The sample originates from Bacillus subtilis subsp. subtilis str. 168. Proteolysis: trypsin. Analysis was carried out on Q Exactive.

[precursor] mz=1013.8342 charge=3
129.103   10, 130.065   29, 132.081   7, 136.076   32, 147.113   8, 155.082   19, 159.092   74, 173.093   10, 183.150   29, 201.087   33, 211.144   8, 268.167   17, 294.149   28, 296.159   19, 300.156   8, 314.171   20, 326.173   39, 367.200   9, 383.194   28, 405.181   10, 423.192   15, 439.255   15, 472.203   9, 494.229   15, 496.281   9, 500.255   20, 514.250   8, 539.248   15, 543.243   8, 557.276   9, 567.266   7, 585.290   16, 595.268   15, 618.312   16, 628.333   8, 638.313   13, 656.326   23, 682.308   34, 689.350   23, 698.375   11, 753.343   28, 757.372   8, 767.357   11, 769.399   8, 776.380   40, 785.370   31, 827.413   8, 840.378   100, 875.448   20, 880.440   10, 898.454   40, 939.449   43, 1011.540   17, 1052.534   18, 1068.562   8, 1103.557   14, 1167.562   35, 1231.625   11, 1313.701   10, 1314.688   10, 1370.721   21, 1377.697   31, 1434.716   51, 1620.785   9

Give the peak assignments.
mz,ion
840.378,y8
159.092,immonium W
1434.716,y14
939.449,y9
776.380,y8-CH4SO
898.454,b9
326.173,int. PID
1167.562,y11
682.308,y6
201.087,b2
136.076,immonium Y
1377.697,y13
785.370,b8
183.150,int. PI-CO
294.149,y2
383.194,int. GPID
753.343,y7
689.350,y13++
656.326,b7
1370.721,y14-CH4SO
875.448,y9-CH4SO
314.171,b3
155.082,int. GP
296.159,b3-H2O
1052.534,y10
1011.540,b10
268.167,int. GPI
618.312,y6-CH4SO
539.248,b6-H2O
494.229,y4
423.192,y3
439.255,int. PIDL
1103.557,y11-CH4SO
638.313,b7-H2O
767.357,b8-H2O
1231.625,b12
880.440,b9-H2O
405.181,y3-H2O
173.093,a2
129.103,y1-H2O
1313.701,y13-CH4SO
1620.785,y15
367.200,b4-H2O
147.113,y1
628.333,a7
211.144,int. PI
757.372,a8
1068.562,b11
300.156,int. IAD

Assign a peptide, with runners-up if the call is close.
  EAIADGVELIGYTSWGPIDLVSASTAEM[Oxidation]K (confidence 99%)

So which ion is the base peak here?
m/z: 840.378 | Ion: y8 | Description: the last 8 residues (SASTAEMK), charge 1+

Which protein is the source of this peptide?
Aryl-phospho-beta-D-glucosidase BglH (bglH, P40740), residues 401 to 429.

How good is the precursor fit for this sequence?
The calculated m/z equals 1013.8338; accordingly, the error equals +0.4 ppm.

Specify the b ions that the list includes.
b2, b3, b7, b8, b9, b10, b11 and b12.